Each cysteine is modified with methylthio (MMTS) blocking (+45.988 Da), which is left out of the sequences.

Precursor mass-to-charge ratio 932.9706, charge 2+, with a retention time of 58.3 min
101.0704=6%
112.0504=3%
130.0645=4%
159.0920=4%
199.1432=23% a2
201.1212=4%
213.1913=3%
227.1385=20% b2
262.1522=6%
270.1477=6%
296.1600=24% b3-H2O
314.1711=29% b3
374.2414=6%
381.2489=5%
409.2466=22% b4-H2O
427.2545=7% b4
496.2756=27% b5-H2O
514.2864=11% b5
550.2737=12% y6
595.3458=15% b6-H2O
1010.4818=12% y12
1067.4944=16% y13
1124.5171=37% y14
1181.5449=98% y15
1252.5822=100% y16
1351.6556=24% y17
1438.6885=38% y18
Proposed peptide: (+26)-SISISVAGGGGGFGAAGGFGGR 0.30

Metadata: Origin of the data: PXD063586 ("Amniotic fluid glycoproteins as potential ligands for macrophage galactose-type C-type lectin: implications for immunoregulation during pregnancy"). organism=Homo sapiens. Sample details: material: amniotic fluid. The protease here was trypsin. Instrument of acquisition: Orbitrap Exploris 480.